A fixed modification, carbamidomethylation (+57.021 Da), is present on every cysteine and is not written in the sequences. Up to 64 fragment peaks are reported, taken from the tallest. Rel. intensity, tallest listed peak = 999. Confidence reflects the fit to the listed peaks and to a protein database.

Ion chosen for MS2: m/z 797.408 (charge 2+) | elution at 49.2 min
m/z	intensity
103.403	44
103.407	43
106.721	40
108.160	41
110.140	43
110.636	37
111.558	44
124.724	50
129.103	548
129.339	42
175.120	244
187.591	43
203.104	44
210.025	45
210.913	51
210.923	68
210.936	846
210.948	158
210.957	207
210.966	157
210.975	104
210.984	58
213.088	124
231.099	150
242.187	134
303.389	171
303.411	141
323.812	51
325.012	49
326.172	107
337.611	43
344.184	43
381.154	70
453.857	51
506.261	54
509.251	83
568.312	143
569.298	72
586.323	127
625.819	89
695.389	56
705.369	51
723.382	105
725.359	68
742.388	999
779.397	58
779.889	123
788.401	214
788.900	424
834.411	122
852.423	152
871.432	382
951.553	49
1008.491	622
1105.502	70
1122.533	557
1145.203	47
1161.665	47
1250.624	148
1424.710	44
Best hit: ETIKNHEPNNLER
Reliability: confident
Could also be: none
Monoisotopic mass: 1592.7907 Da
Share of listed intensity explained: 60%
Backbone bonds with an ion: 7 of 12
Source protein: UPF0389 protein CG9231 (CG9231, Q9VW12)
Protein positions: 24-36
Protein's organism: Drosophila melanogaster
Observed mass: 1592.801 Da
Stretches of unproven order: E1-T2, P8-E12
Peak labels:
103.403	44	unknown
103.407	43	unknown
106.721	40	unknown
108.160	41	unknown
110.140	43	unknown
110.636	37	unknown
111.558	44	unknown
124.724	50	unknown
129.103	548	unknown
129.339	42	unknown
175.120	244	y1
187.591	43	unknown
203.104	44	a2
210.025	45	unknown
210.913	51	unknown
210.923	68	unknown
210.936	846	unknown
210.948	158	unknown
210.957	207	unknown
210.966	157	unknown
210.975	104	unknown
210.984	58	unknown
213.088	124	b2-H2O
231.099	150	b2
242.187	134	int. IK
303.389	171	unknown
303.411	141	unknown
323.812	51	unknown
325.012	49	unknown
326.172	107	b3-H2O
337.611	43	unknown
344.184	43	b3
381.154	70	int. NHE
453.857	51	unknown
506.261	54	unknown
509.251	83	int. KNHE
568.312	143	b5-H2O
569.298	72	b5-NH3
586.323	127	b5
625.819	89	y10^2
695.389	56	a6
705.369	51	b6-H2O
723.382	105	b6
725.359	68	y6-NH3
742.388	999	y6
779.397	58	unknown
779.889	123	unknown
788.401	214	precursor-H2O^2
788.900	424	precursor-NH3^2
834.411	122	b7-H2O
852.423	152	b7
871.432	382	y7
951.553	49	unknown
1008.491	622	y8
1105.502	70	y9-NH3
1122.533	557	y9
1145.203	47	unknown
1161.665	47	unknown
1250.624	148	y10
1424.710	44	unknown

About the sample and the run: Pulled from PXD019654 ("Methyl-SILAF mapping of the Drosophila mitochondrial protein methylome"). This sample is of Drosophila melanogaster origin. Protease used: trypsin. Fragmented using HCD.